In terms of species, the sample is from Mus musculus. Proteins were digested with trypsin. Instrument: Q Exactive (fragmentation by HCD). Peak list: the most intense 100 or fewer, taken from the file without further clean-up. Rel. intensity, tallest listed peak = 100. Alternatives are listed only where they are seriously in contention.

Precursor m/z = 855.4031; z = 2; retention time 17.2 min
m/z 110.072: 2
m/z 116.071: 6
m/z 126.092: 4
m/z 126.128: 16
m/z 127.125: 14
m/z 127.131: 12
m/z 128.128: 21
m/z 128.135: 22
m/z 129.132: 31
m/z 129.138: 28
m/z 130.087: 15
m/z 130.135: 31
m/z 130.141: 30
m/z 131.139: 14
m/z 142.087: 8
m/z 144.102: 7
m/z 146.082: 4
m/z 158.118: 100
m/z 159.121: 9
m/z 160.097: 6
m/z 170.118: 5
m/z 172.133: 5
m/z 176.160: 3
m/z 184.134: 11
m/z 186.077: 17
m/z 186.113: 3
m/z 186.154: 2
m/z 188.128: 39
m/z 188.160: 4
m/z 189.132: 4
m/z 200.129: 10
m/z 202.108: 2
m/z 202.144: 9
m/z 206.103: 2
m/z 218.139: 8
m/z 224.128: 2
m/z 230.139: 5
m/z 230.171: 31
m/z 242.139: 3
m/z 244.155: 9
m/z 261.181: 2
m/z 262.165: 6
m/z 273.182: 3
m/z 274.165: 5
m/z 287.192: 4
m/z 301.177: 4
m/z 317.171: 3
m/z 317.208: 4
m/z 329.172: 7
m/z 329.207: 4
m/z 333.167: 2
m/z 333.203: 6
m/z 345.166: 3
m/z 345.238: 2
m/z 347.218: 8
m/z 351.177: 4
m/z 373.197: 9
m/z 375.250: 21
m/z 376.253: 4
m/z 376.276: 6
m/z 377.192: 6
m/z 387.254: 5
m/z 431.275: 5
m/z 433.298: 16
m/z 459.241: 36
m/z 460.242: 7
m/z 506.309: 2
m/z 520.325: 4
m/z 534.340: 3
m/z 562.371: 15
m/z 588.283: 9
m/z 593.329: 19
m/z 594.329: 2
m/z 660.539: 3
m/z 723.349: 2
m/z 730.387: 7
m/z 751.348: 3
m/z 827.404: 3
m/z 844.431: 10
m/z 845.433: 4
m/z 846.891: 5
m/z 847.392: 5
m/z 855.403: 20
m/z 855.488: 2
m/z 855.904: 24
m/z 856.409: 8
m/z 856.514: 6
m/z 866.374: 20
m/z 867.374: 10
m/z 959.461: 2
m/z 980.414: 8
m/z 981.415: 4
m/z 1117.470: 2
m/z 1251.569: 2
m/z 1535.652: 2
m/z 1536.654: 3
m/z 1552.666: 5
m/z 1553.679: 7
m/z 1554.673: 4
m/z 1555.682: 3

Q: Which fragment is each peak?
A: 376.276 -> y1 +K(+229.16); 433.298 -> y2 +G; 593.329 -> y3 +C(+57.02); 730.387 -> y4 +H; 844.431 -> y5 +N; 959.461 -> y6 +D; 1251.569 -> y8 +EY; 287.192 -> b1 +(+229.16)-G; 459.241 -> b3 +GD; 588.283 -> b4 +E; 751.348 -> b5 +Y; 866.374 -> b6 +D; 980.414 -> b7 +N; 1117.470 -> b8 +H; 827.404 -> y5-NH3; 723.349 -> a5; 846.891 -> precursor-NH3++; 855.403 -> precursor++; 110.072 -> immonium H; 230.171 -> cleaved tag; 126.128 -> reporter; 127.125 -> reporter; 127.131 -> reporter; 128.128 -> reporter; 128.135 -> reporter; 129.132 -> reporter; 129.138 -> reporter; 130.135 -> reporter; 130.141 -> reporter; 131.139 -> reporter; 460.242 -> b3 isotope; 594.329 -> y3 isotope; 845.433 -> y5 isotope; 847.392 -> precursor-NH3++ isotope; 855.904 -> precursor++ isotope; 856.409 -> precursor++ 2nd isotope; 867.374 -> b6 isotope; 981.415 -> b7 isotope

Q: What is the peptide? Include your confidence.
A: (+229.16)-GGDEYDNHC(+57.02)GK(+229.16) [confident, 99%]

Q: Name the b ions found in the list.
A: b1, b3, b4, b5, b6, b7 and b8.